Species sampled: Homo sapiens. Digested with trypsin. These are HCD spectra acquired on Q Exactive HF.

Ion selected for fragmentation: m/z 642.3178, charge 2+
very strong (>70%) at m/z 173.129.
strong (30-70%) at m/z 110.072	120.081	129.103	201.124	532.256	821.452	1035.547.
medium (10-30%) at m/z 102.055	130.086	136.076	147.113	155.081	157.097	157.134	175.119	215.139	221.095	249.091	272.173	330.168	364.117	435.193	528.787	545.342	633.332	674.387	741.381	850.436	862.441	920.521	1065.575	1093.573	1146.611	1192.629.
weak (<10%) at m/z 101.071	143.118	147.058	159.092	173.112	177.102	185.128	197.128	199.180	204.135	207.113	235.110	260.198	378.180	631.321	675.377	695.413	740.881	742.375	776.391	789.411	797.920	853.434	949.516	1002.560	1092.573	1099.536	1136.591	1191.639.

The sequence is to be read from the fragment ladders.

The precursor m/z of 642.3178 at charge 2+ translates to a neutral mass of 1282.621 Da.

y series from the C-terminal end, starting value H2O + H+ (19.018):
y1 175.119: +156.101 = R
y ion 545.342: +370.223 = a gap, left open
y ion 674.387: +129.045 = E
y ion 821.452: +147.065 = F
y ion 920.521: +99.069 = V
y ion 1035.547: +115.026 = D
y ion 1136.591: +101.044 = T
End of the y ladder to MH+: 147.04 = M(+15.99)

Reading from the N-terminal end, the b series starts at a proton (1.007):
b2 249.091: +248.084 = a gap that could be M(+15.99) + T
b3 364.117: +115.026 = D

Putting the steps together: M[Oxidation]TDVFE{370.223}R. This is not a full sequence.

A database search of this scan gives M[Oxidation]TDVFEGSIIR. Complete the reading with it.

370.223: GSII, 370.222 by calculation
Total: 1282.623 Da calculated, 1282.621 Da from the precursor.

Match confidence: confident, 99%
Marked peaks:
- y_7, 821.452
- F immonium, 120.081
- y_9, 1035.547
- y_6, 674.387
- b_2, 249.091
- y_5, 545.342
- y_8, 920.521
- y_1, 175.119
- b_3, 364.117
- a_2, 221.095
- E immonium, 102.055
- y_10, 1136.591